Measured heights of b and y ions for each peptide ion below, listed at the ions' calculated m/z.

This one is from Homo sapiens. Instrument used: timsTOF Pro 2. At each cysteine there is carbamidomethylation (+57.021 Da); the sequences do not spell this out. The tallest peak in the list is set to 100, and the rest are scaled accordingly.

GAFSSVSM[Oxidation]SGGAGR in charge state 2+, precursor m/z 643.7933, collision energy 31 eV
360.199 26 y4
363.166 67 b4
417.220 79 y5
504.252 51 y6
549.267 81 b6
636.299 63 b7
651.288 50 y7
738.320 100 y8
837.388 54 y9
924.420 24 y10
1011.452 35 y11
1055.446 30 b12

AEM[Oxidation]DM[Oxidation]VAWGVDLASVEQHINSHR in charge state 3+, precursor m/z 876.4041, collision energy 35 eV
399.210 33 y3
446.231 50 y7++
463.149 60 b4
510.752 98 y8++
603.802 64 y10++
610.185 74 b5
626.337 100 y5
639.321 95 y11++
695.863 88 y12++
709.253 50 b6
753.376 74 y13++
780.290 52 b7
831.421 76 y15++
891.454 40 y7
924.461 62 y16++
959.980 49 y17++
966.370 75 b8
1009.514 52 y18++
1083.031 59 y19++
1140.545 34 y20++
1214.063 87 y21++
1237.486 37 b11
1421.608 10 b13

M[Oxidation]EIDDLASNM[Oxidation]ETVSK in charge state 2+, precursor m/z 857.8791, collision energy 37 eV
277.085 43 b2
390.169 44 b3
434.261 90 y4
505.196 72 b4
563.304 88 y5
620.223 100 b5
710.339 65 y6
733.307 37 b6
804.344 81 b7
824.382 92 y7
891.376 84 b8
911.414 65 y8
982.451 87 y9
1095.535 33 y10
1210.562 38 y11
1281.497 76 b11
1325.589 13 y12
1438.673 56 y13
1481.613 43 b13
1568.646 32 b14

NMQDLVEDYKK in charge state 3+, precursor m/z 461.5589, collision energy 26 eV
438.271 27 y3
489.176 33 b4
505.264 83 y8++
553.298 41 y4
569.293 76 y9++
602.260 88 b5
682.341 100 y5
781.409 57 y6
894.493 34 y7

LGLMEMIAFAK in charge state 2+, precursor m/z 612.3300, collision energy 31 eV
284.197 4 b3
365.218 49 y3
415.237 39 b4
436.255 27 y4
544.280 21 b5
549.340 42 y5
675.320 28 b6
680.380 34 y6
809.423 100 y7
940.463 40 y8
1006.510 38 b9
1053.547 23 y9
1110.569 29 y10

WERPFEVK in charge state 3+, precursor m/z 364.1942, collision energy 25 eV
246.181 16 y2
388.227 80 y6++
452.748 77 y7++
472.230 100 b3
522.292 60 y4
619.345 53 y5
716.352 83 b5
845.394 65 b6
944.462 58 b7

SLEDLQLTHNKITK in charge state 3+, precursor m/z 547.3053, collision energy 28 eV
330.166 12 b3
361.245 29 y3
445.193 31 b4
477.790 16 y8++
541.819 35 y9++
558.277 20 b5
598.362 100 y10++
603.382 13 y5
655.875 53 y11++
686.336 41 b6
720.396 54 y12++
740.441 38 y6
799.420 14 b7
841.489 57 y7
954.573 31 y8
1195.716 43 y10

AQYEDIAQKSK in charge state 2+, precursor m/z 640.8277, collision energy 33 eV
234.145 24 y2
362.240 15 y3
363.166 19 b3
490.298 13 y4
492.209 6 b4
561.336 49 y5
607.236 18 b5
674.420 24 y6
720.320 20 b6
789.446 71 y7
791.357 7 b7
918.489 42 y8
919.416 2 b8
1047.510 12 b9
1081.552 100 y9
1134.543 7 b10

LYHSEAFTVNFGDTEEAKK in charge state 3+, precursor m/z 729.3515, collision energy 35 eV
346.245 17 y3
353.193 67 y6++
410.706 32 y7++
414.214 37 b3
439.217 35 y8++
475.224 41 b8++
475.287 39 y4
512.751 34 y9++
524.759 36 b9++
569.772 35 y10++
581.780 53 b10++
604.330 40 y5
619.307 43 y11++
630.288 43 b5
655.314 16 b11++
669.830 36 y12++
701.325 61 b6
705.378 100 y6
741.338 7 b13++
743.365 41 y13++
820.405 34 y7
843.404 31 y15++
848.394 75 b7
877.426 100 y8
886.921 60 y16++
949.441 49 b8
955.450 58 y17++
1020.471 34 b18++
1024.495 69 y9
1048.510 51 b9
1138.537 60 y10
1162.553 31 b10
1237.606 25 y11
1309.621 34 b11
1338.654 33 y12

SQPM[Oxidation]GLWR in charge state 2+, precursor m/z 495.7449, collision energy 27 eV
361.198 15 y2
474.282 11 y3
531.304 20 y4
678.339 14 y5
775.392 100 y6
903.451 3 y7

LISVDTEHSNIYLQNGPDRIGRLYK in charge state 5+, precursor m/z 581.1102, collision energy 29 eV
587.838 29 y10++
644.860 83 y11++
708.889 61 y12++
743.383 80 b13++
765.431 100 y13++
846.963 55 y14++
903.505 71 y15++
960.526 95 y16++
1004.042 85 y17++
1117.648 12 y9
1209.611 37 b11

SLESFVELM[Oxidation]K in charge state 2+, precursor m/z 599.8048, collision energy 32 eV
407.232 100 y3
536.275 51 y4
635.343 82 y5
782.412 68 y6
869.444 72 y7
998.486 91 y8